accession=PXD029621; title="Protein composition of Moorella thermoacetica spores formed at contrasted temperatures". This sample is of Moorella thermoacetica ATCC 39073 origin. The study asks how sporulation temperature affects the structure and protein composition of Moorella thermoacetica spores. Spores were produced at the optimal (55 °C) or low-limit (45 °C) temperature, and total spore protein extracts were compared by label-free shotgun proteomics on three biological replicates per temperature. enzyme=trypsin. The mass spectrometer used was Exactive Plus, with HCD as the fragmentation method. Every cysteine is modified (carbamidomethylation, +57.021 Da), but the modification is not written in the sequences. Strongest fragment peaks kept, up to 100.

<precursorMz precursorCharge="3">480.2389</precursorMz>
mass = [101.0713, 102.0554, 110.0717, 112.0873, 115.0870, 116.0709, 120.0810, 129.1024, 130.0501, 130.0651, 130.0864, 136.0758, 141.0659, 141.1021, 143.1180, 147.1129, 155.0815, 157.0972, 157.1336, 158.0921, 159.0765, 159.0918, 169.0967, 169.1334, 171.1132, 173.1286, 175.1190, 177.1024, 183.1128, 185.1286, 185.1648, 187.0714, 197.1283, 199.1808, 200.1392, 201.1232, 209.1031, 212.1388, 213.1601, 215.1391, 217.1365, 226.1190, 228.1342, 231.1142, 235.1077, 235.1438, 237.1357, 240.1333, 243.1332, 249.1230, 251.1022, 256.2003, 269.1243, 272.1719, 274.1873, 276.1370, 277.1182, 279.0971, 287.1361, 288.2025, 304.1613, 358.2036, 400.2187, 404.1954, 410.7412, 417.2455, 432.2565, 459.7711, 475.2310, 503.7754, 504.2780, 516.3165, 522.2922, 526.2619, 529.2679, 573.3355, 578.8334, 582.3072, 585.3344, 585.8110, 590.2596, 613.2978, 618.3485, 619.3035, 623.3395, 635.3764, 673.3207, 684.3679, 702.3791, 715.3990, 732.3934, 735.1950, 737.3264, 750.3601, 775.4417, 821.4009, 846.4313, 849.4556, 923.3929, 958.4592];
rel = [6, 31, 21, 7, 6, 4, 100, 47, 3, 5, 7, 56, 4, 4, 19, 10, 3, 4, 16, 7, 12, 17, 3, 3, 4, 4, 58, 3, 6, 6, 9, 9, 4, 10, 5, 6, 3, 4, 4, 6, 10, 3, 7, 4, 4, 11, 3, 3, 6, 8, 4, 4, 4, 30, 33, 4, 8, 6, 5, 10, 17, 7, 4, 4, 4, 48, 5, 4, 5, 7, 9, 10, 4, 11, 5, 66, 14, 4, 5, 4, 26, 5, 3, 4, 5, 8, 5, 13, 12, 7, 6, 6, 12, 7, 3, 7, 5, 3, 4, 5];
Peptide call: KM(+15.99)QADFEGVLER (very strong, 99%)
Mods: oxidation on M2
Chemical formula: C61H99N17O21S
Theoretical neutral mass: 1437.6922 Da
Precursor error: +1.8 ppm
Explained intensity: 43%
Cleavages seen: 10 of 11
Order not fixed by the main ion series: K1-M2
Assigned peaks: 101.0713: immonium Q, 102.0554: immonium E, 112.0873: immonium R-NH3, 120.0810: immonium F, 158.0921: y1-NH3, 175.1190: y1, 212.1388: b2-CH4SO, 276.1370: b2, 287.1361: y2-NH3, 304.1613: y2, 400.2187: y3-NH3, 404.1954: b3, 417.2455: y3, 475.2310: b4, 516.3165: y4, 526.2619: b5-CH4SO, 573.3355: y5, 590.2596: b5, 684.3679: y6-H2O, 702.3791: y6, 737.3264: b6, 849.4556: y7, 923.3929: b8, 958.4592: b9-CH4SO
Probable co-eluting peptide: INIDTDIR [z=2] - 228.1342: b2, 288.2025: y2, 504.2780: y4, 619.3035: y5, 732.3934: y6, 846.4313: y7